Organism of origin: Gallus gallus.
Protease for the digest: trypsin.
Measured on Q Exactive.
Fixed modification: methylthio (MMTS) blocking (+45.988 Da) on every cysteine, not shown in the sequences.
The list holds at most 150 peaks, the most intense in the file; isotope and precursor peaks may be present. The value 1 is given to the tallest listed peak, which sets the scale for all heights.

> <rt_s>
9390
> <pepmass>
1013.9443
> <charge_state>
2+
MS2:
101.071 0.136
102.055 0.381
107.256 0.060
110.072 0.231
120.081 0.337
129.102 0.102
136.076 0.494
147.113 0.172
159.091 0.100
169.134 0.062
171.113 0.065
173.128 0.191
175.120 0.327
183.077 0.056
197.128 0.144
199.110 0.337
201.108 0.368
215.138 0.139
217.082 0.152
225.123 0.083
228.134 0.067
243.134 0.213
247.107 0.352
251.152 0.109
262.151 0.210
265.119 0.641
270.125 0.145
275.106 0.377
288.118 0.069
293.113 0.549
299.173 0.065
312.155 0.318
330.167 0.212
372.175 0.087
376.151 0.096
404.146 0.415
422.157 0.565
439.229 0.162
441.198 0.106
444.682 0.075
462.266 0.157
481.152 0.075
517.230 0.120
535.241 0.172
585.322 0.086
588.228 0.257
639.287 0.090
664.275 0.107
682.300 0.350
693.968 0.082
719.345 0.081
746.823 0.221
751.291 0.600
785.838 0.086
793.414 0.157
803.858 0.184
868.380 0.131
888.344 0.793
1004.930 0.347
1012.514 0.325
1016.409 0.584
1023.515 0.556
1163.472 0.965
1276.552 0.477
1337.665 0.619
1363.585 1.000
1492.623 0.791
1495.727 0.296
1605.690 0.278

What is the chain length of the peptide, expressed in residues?
Number of residues: 15.

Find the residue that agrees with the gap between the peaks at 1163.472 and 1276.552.
With a residue mass of 113.084, leucine or isoleucine (L/I) matches the gap of 113.080.

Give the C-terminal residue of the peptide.
R = arginine.

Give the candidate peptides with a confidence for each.
EYELESLFQHYCYTR
Posterior probability: 90%

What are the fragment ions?
101.07 [imm Q] | 102.06 [a1] | 110.07 [imm H] | 120.08 [imm F] | 136.08 [imm Y] | 175.12 [y1] | 215.14 [EL-CO internal] | 217.08 [ES internal] | 225.12 [EL-H2O internal] | 243.13 [EL internal] | 265.12 [a2] | 275.11 [b2-H2O] | 293.11 [b2] | 312.16 [LES-H2O internal] | 330.17 [LES internal] | 372.18 [ELE internal] | 404.15 [b3-H2O] | 422.16 [b3] | 439.23 [y3] | 517.23 [b4-H2O] | 535.24 [b4] | 588.23 [y4] | 664.28 [b5] | 682.30 [y10++] | 746.82 [y11++] | 751.29 [y5] | 888.34 [y6] | 1004.93 [precursor-H2O++] | 1016.41 [y7] | 1163.47 [y8] | 1276.55 [y9] | 1363.59 [y10] | 1492.62 [y11] | 1605.69 [y12]